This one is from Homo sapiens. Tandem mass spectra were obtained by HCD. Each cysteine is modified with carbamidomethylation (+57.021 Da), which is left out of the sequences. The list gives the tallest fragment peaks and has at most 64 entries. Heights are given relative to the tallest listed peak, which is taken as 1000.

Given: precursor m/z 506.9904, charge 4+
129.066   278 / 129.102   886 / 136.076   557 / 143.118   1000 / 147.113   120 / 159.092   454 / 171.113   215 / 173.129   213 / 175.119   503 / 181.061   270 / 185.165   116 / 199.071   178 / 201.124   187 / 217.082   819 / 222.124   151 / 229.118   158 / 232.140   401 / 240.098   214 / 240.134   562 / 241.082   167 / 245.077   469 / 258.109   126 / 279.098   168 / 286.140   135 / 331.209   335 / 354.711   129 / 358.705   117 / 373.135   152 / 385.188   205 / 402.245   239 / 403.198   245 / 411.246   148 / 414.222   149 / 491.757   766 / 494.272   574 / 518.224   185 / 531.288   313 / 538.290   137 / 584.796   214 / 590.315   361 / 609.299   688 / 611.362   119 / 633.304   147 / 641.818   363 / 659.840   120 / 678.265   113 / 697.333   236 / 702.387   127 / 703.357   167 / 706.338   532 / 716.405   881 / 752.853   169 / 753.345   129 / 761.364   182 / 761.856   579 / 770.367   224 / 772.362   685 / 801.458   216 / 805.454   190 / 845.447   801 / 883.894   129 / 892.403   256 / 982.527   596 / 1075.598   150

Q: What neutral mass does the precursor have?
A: In daltons, 2023.932, from (m/z − 1.00728) × 4.

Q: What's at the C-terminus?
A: Arginine, written R.

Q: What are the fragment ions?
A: 175.119 = y_1 +R; 402.245 = y_3 +NI; 531.288 = y_4 +E; 716.405 = y_6 +GK; 358.705 = y_6²⁺; 845.447 = y_7 +E; 491.757 = y_8²⁺ +H; 584.796 = y_9²⁺ +W; 641.818 = y_10²⁺ +N; 706.338 = y_11²⁺ +E; 770.367 = y_12²⁺ +Q; 892.403 = y_14²⁺ +DE; 129.066 = b_2 +AG; 414.222 = y_7-H2O²⁺; 633.304 = y_10-NH3²⁺; 697.333 = y_11-H2O²⁺; 761.364 = y_12-H2O²⁺; 761.856 = y_12-NH3²⁺; 883.894 = y_14-NH3²⁺; 286.140 = int. GID; 373.135 = int. DEQ; 159.092 = imm W

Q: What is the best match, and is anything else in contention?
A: AGIDEQENWHEGKENIR, 99%